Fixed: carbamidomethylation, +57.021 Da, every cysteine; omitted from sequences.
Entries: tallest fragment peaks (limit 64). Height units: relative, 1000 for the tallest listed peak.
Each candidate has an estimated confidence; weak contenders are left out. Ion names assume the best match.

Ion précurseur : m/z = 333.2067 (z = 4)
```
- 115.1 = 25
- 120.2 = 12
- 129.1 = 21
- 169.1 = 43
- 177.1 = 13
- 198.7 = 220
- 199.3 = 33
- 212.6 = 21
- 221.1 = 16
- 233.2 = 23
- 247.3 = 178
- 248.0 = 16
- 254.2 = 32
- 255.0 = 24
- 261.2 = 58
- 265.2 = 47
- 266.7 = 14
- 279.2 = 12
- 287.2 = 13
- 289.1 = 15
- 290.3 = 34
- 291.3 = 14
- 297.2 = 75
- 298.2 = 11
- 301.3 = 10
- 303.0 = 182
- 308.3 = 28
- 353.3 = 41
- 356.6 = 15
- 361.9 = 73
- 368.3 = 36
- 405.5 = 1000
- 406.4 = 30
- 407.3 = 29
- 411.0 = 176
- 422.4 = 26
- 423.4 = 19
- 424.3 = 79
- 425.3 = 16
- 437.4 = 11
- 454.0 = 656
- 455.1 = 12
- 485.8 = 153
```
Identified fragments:
* 405.5 = y6^2
* 454.0 = y7^2 +P
* 303.0 = y7^3
* 411.0 = y10^3 +KPV
* 424.3 = b4
* 261.2 = b5^2 +P
* 425.3 = b4 M+1
Call: VKPVPPFKRVY
Chance of being right: 99%
Modified residues: none
Theoretical neutral mass: 1328.7969 Da
Precursor error: +0.6 ppm
Share of listed intensity explained: 61%
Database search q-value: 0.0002
Protein: Probable succinate dehydrogenase [ubiquinone] flavoprotein subunit, mitochondrial (sdh1, Q9UTJ7)
Protein positions: 631-641
Species: Schizosaccharomyces pombe

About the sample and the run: Sample organism: Schizosaccharomyces pombe OY26. Recorded for this sample: strain: oy26; material: whole cell lysate; extract: in-gel digest with GluC. Proteins were cut into peptides with Glu-C. MS instrument: LTQ Orbitrap Elite | fragmentation: CID. Expect fragment mass errors of up to 0.5 m/z.